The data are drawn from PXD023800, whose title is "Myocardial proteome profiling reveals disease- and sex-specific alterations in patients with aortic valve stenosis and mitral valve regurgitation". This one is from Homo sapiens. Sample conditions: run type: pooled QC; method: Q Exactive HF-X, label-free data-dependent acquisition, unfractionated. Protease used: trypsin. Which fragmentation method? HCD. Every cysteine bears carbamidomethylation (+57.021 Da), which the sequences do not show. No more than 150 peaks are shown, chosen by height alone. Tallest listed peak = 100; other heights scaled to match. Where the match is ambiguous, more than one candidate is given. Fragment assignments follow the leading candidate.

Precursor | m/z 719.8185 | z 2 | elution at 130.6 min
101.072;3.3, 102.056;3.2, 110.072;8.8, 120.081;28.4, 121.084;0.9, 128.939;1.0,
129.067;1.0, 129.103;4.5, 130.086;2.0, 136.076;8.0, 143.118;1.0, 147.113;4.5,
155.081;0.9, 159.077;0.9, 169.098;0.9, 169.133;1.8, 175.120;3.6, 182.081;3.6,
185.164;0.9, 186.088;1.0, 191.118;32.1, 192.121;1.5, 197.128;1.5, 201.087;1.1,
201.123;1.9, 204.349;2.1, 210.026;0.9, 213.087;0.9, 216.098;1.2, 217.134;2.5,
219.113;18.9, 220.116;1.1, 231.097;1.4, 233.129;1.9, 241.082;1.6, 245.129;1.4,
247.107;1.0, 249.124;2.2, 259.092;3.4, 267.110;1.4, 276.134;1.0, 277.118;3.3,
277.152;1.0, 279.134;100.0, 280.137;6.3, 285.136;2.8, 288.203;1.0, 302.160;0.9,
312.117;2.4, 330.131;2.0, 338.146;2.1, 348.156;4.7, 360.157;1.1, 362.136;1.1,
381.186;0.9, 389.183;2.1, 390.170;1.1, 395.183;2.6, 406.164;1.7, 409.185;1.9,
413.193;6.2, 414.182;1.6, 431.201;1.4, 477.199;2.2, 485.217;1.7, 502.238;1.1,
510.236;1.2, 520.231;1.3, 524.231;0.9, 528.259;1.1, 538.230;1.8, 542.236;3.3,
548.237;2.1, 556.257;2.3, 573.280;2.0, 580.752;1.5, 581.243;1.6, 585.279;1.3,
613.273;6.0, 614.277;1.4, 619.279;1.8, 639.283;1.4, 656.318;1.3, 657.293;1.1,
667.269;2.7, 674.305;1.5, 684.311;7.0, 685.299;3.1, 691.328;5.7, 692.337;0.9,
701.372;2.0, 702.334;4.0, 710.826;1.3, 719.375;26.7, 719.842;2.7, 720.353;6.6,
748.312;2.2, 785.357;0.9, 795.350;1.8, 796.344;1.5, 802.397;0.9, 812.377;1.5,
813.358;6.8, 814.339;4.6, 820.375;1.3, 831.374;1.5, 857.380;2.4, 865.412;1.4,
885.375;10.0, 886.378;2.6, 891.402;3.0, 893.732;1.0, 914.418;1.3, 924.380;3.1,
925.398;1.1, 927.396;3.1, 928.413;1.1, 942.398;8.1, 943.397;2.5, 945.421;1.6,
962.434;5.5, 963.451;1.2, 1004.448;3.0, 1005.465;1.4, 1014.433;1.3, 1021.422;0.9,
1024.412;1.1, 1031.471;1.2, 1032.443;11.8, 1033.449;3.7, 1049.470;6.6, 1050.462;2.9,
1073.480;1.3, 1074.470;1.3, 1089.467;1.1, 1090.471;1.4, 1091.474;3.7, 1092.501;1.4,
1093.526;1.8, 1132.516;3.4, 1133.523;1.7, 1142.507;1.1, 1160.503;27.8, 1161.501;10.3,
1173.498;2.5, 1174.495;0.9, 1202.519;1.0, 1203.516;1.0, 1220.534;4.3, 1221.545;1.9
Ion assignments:
| m/z | ion |
|---|---|
| 182.081 | y1 +Y |
| 279.134 | y2 +P |
| 691.328 | y5 +HFQ |
| 891.402 | y7 +AE |
| 962.434 | y8 +A |
| 1091.474 | y9 +E |
| 1220.534 | y10 +E |
| 219.113 | b2 +AF |
| 348.156 | b3 +E |
| 477.199 | b4 +E |
| 548.237 | b5 +A |
| 619.279 | b6 +A |
| 748.312 | b7 +E |
| 885.375 | b8 +H |
| 1032.443 | b9 +F |
| 1160.503 | b10 +Q |
| 580.752 | b10++ |
| 389.183 | y3-H2O |
| 390.170 | y3-NH3 |
| 945.421 | y8-NH3 |
| 1073.480 | y9-H2O |
| 1202.519 | y10-H2O |
| 1014.433 | b9-H2O |
| 191.118 | a2 |
| 857.380 | a8 |
| 1004.448 | a9 |
| 201.087 | internal EA |
| 231.097 | internal EE-CO |
| 241.082 | internal EE-H2O |
| 249.124 | internal FE-CO |
| 259.092 | internal EE |
| 267.110 | internal EH |
| 276.134 | internal FQ |
| 277.118 | internal FE |
| 285.136 | internal HF |
| 312.117 | internal EEA-H2O |
| 330.131 | internal EEA |
| 338.146 | internal AEH |
| 406.164 | internal FEE |
| 409.185 | internal AAEH |
| 413.193 | internal HFQ |
| 485.217 | internal AEHF |
| 542.236 | internal EHFQ |
| 101.072 | imm. Q |
| 102.056 | imm. E |
| 110.072 | imm. H |
| 120.081 | imm. F |
| 136.076 | imm. Y |
| 121.084 | imm. F iso1 |
| 192.121 | a2 iso1 |
| 220.116 | b2 iso1 |
| 280.137 | y2 iso1 |
| 692.337 | y5 iso1 |
| 886.378 | b8 iso1 |
| 1033.449 | b9 iso1 |
| 1161.501 | b10 iso1 |
| 1203.516 | y10-H2O iso1 |
| 1221.545 | y10 iso1 |
Leading candidate: AFEEAAEHFQPY
Conf.: very strong
Modified residues: none; Chemical formula: C67H87N15O21; Precursor mass error: +1.6 ppm; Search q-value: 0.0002; Protein's organism: Homo sapiens; Observed mass: 1437.622 Da; Peptide ends: one end was not made by the enzyme; Order taken from the database: A1-F2